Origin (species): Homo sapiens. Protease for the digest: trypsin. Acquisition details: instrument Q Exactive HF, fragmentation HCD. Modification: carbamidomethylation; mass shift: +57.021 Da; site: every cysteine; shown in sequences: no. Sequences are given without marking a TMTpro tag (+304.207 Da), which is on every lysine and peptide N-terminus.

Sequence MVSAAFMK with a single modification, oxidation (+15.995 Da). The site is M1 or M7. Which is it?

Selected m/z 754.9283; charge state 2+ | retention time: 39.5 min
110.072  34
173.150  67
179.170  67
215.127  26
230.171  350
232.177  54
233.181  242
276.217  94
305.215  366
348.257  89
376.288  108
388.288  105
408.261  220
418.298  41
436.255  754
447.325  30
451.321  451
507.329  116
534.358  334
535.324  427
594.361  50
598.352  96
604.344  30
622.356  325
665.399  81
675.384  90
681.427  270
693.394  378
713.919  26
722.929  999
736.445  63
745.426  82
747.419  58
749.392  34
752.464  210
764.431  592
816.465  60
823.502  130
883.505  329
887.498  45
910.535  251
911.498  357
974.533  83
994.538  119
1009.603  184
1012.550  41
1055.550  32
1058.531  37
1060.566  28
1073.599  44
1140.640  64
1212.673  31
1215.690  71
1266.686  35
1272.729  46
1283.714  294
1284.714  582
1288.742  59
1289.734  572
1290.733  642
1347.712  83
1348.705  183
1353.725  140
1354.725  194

MVSAAFM(ox)K, modified at M7. The site that agrees with b2 at 535.324, b4 at 693.394 and b5 at 764.431 is M7 and not M1.

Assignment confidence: 0.99
Explained peaks:
451.321: y1
598.352: y2
745.426: y3
816.465: y4
887.498: y5
974.533: y6
1073.599: y7
436.255: b1
535.324: b2
622.356: b3
693.394: b4
764.431: b5
911.498: b6
1058.531: b7
534.358: y2-CH4SO
681.427: y3-CH4SO
752.464: y4-CH4SO
823.502: y5-CH4SO
910.535: y6-CH4SO
1009.603: y7-CH4SO
604.344: b3-H2O
675.384: b4-H2O
994.538: b7-CH4SO
408.261: a1
507.329: a2
594.361: a3
665.399: a4
883.505: a6
722.929: precursor-CH4SO^2+
305.215: cleaved tag